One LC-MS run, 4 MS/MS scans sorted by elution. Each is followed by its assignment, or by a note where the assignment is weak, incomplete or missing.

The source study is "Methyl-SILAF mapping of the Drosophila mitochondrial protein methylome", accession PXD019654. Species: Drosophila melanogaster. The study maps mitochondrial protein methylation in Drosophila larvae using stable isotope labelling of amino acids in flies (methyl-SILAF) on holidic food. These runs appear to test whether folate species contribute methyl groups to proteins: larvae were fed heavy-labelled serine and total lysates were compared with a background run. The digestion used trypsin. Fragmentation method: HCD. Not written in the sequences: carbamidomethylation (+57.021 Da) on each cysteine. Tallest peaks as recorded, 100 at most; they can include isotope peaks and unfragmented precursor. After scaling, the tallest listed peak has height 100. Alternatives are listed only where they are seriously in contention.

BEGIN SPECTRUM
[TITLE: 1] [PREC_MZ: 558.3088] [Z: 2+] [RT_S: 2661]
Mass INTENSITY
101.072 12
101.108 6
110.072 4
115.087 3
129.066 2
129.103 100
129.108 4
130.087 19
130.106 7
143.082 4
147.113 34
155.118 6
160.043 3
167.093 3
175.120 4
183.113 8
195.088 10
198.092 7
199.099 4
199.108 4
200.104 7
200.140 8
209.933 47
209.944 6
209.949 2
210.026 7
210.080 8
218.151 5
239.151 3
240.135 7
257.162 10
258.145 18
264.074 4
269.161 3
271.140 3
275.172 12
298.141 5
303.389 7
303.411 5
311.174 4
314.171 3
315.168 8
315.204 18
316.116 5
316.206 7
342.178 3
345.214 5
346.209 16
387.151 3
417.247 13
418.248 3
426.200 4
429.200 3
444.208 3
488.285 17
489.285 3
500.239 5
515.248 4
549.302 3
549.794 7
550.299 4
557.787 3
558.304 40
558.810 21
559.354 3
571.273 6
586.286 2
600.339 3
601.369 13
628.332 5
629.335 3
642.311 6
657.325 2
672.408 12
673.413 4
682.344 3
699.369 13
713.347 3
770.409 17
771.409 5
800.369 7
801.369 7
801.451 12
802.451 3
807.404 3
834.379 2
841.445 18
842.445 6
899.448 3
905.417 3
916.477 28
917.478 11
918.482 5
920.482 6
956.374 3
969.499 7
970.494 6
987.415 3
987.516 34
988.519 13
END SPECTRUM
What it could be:
1) KQEELNNIK: 0.65
Peak labels: 101.072: immonium Q, 101.108: a1, 129.103: y1-H2O, 130.087: y1-NH3, 130.106: y1-H2O iso1, 147.113: y1, 239.151: b2-H2O, 240.135: b2-NH3, 257.162: b2, 342.178: LNN internal, 387.151: QEE internal, 488.285: y4, 489.285: y4 iso1, 500.239: QEEL internal, 515.248: b4, 549.302: precursor-H2O^2, 549.794: precursor-NH3^2, 550.299: precursor-NH3^2 iso1, 600.339: a5, 601.369: y5, 628.332: b5, 629.335: b5 iso1, 841.445: y7-H2O, 842.445: y7-H2O iso1, 969.499: b8, 970.494: b8 iso1, 987.516: y8, 988.519: y8 iso1

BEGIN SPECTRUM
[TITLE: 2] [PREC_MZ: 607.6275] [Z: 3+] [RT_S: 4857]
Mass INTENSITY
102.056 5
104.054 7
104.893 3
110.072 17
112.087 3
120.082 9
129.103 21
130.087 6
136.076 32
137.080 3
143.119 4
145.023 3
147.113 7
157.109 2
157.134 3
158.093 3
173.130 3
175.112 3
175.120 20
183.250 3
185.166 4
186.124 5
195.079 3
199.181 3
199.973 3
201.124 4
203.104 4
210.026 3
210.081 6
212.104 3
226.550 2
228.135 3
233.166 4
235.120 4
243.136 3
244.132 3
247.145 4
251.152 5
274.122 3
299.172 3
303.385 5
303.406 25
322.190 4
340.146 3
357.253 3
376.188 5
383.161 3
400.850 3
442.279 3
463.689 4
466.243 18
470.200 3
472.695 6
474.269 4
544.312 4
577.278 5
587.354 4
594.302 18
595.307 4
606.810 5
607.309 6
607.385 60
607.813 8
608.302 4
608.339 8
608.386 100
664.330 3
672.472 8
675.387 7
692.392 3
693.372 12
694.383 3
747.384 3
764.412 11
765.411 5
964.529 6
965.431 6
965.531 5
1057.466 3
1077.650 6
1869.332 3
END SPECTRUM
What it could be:
1) YPNTDHESLAVQGSFR: 0.99
Elemental formula: C79H117N23O27
Error: +6.4 ppm
Peak labels: 102.056: immonium E, 110.072: immonium H, 112.087: immonium R-NH3, 120.082: immonium F, 136.076: immonium Y, 137.080: immonium Y iso1, 157.109: y1-H2O, 158.093: y1-NH3, 173.130: SL-CO internal, 175.120: y1, 201.124: SL internal, 212.104: PN internal, 228.135: VQ internal, 299.172: AVQ internal, 322.190: y2, 463.689: b8-H2O^2, 466.243: y4, 472.695: b8^2, 577.278: y5-NH3, 594.302: y5, 595.307: y5 iso1, 664.330: y12-H2O^2, 693.372: y6, 747.384: y7-NH3, 764.412: y7, 765.411: y7 iso1, 964.529: y9, 965.531: y9 iso1, 1057.466: b9

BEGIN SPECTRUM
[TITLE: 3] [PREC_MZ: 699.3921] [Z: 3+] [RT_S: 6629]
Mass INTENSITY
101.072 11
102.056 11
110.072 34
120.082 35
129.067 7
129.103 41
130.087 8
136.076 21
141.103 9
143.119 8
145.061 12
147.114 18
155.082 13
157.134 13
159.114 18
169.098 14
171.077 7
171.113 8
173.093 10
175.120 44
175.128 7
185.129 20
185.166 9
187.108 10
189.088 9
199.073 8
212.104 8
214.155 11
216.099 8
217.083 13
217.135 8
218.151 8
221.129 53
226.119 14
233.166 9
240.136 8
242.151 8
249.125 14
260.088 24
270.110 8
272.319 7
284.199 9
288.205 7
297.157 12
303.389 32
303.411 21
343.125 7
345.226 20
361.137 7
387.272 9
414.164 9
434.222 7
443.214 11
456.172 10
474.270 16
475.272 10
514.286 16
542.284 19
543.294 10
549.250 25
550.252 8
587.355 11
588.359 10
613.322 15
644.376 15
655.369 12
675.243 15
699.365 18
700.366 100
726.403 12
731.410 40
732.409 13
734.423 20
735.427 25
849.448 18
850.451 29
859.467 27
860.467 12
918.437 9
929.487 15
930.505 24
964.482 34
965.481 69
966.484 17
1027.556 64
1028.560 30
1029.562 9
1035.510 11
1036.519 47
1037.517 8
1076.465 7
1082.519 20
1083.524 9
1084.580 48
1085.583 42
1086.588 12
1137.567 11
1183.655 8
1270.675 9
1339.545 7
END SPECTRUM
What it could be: unassigned

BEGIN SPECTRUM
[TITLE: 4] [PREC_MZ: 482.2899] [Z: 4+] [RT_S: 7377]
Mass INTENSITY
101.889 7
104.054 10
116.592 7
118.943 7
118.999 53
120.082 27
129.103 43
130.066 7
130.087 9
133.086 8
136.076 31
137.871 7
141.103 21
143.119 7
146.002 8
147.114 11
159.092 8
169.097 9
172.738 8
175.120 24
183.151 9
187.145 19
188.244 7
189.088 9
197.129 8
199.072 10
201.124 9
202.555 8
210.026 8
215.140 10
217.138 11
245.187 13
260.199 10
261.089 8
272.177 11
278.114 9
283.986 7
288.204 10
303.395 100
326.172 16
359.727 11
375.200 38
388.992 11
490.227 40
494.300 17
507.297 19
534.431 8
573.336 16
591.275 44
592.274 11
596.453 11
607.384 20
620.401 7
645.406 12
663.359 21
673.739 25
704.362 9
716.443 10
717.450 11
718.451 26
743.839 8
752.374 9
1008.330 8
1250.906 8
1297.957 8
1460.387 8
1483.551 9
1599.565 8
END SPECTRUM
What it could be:
1) KIIKLPLDLSTLTDAER: 0.90
Elemental formula: C86H152N22O27
Error: +5.6 ppm
Peak labels: 175.120: y1, 375.200: y3, 490.227: y4, 591.275: y5, 592.274: y5 iso1, 596.453: b5, 704.362: y6